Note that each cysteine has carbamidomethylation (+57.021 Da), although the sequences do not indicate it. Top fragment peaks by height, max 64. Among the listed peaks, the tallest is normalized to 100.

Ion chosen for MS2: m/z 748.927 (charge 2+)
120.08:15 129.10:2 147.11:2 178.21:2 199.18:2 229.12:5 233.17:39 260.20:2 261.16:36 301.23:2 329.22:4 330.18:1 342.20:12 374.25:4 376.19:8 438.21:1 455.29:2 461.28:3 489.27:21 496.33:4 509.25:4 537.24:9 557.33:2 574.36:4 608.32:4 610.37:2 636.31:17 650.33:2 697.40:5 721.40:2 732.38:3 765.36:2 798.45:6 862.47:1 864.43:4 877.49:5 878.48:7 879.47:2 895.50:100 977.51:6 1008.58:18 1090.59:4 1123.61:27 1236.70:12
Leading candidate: FLLDLPTSNHVLK
Confidence: firm
Runners-up: none
Mods: none; Elemental formula: C70H113N17O19; Theoretical neutral mass: 1495.8399 Da; Matched intensity: 86%; Bonds covered: 10 of 12; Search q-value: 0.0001; Taxon: Trichoplusia ni; Measured neutral mass: 1495.839 Da; Order not shown by the fragments: F1-L2, H10-V11
Peak annotations: 120.08 [imm. F], 129.10 [y1-H2O], 147.11 [y1], 229.12 [int(LD)], 233.17 [a2], 260.20 [y2], 261.16 [b2], 342.20 [int(LLD)], 374.25 [b3], 438.21 [int(SNHV)], 455.29 [int(LLDL)], 461.28 [a4], 489.27 [b4], 496.33 [y4], 537.24 [int(PTSNH)], 610.37 [y5], 636.31 [int(PTSNHV)], 697.40 [y6], 798.45 [y7], 877.49 [y8-H2O], 878.48 [y8-NH3], 895.50 [y8], 1008.58 [y9], 1123.61 [y10], 1236.70 [y11]

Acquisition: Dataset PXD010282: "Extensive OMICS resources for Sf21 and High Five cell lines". Species listed for the study: Spodoptera frugiperda and Trichoplusia ni. Sample conditions: strain: High Five; material: cells; extract: tryptic peptides, high pH reversed-phase prefractionated; method: MaxQuant Andromeda peak list, HCD FTMS. The enzyme used for digestion was trypsin. Fragment m/z values are singly charged equivalents where a charge could be assigned, and as recorded otherwise.